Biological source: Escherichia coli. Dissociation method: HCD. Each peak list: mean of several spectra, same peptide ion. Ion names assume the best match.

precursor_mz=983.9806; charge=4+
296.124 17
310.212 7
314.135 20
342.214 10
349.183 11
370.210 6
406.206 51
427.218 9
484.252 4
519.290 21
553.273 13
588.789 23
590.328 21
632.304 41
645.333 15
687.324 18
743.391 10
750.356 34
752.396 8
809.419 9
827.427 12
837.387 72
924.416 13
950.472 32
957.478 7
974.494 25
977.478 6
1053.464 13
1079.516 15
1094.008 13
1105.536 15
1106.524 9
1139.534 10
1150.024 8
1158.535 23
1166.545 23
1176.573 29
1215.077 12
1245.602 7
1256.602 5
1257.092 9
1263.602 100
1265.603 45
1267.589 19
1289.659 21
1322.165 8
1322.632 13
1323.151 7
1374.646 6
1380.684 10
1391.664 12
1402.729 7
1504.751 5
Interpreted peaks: 349.183 y3 | 406.206 y4 | 519.290 y5 | 590.328 y6 | 750.356 y7 | 837.387 y8 | 950.472 y9 | 1079.516 y10 | 1166.545 y11 | 1263.602 y12 | 632.304 y12++ | 1391.664 y13 | 1504.751 y14 | 1322.632 y24++ | 370.210 b4 | 484.252 b5 | 827.427 b8 | 974.494 b9 | 1105.536 b10 | 1176.573 b11 | 1289.659 b12 | 1402.729 b13 | 1215.077 b22++ | 1245.602 y12-H2O | 1374.646 y13-NH3 | 687.324 y13-H2O++ | 1150.024 y21-H2O++ | 1257.092 y23-H2O++ | 809.419 b8-H2O | 957.478 b9-NH3 | 342.214 a4 | 296.124 internal PSE-H2O | 314.135 internal PSE | 427.218 internal PSEL | 1106.524 b10 13C | 1323.151 y24++ 13C
Peptide call: AQGINETLFMALITLESQEN[Deamidated]HSIQPSELSC[Carbamidomethyl]ALGSSR [98%]
Mods: deamidation on N20 and carbamidomethylation on C30 | Molecular formula: C166H270N46O60S2 | Theoretical neutral mass: 3931.8932 Da | Backbone bonds with an ion: 20 of 35 | From protein: Transcriptional repressor MprA (mprA, P0ACR9) | Location: 50-85 | Organism: Escherichia coli | Residues the ladder does not order: A1-I4, E6-L8, T14-S22, S34-R36